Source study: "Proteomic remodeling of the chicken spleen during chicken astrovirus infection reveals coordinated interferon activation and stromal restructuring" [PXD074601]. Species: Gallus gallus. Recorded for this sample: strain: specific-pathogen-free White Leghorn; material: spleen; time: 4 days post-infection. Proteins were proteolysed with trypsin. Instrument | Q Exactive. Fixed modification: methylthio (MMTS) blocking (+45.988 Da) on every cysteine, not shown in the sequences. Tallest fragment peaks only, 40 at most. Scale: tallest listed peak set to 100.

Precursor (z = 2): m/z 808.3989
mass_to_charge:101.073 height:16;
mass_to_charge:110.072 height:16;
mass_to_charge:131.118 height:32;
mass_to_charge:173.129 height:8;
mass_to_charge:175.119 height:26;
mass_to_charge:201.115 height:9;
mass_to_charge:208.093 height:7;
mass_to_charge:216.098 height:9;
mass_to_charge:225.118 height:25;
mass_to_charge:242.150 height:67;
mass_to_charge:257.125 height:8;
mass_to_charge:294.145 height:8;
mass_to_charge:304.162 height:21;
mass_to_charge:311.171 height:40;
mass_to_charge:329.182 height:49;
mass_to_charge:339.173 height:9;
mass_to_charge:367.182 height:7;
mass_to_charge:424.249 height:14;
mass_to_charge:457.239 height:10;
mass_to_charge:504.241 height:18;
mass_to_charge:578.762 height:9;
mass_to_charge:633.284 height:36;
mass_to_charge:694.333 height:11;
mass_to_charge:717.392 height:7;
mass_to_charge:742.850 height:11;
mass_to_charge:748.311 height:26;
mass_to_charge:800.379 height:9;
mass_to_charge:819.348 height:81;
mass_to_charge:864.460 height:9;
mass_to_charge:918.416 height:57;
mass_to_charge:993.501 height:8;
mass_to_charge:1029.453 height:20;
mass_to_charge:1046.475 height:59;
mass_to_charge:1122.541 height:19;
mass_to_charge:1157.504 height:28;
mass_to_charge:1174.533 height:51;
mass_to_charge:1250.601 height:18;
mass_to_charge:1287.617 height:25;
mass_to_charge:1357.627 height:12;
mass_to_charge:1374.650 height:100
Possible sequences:
1. IQSLQQVADEAEER - 99%
Molecular formula: C66H110N20O27; Calculated mass: 1614.7849 Da; Mass error: -1.0 ppm; Explained intensity: 77%; Bond coverage: 11 of 13; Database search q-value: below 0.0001; Observed mass: 1614.783 Da; Residues whose order the peaks leave open: I1-Q2, A11-E12
Peak annotations: 175.119 is y1, 304.162 is y2, 504.241 is y4, 633.284 is y5, 748.311 is y6, 819.348 is y7, 918.416 is y8, 1046.475 is y9, 1174.533 is y10, 1287.617 is y11, 1374.650 is y12, 242.150 is b2, 329.182 is b3, 1029.453 is y9-NH3, 1157.504 is y10-NH3, 578.762 is y10-H2O 2+, 1357.627 is y12-NH3, 742.850 is y13-H2O 2+, 311.171 is b3-H2O, 216.098 is QS internal, 257.125 is QQ internal, 457.239 is QSLQ internal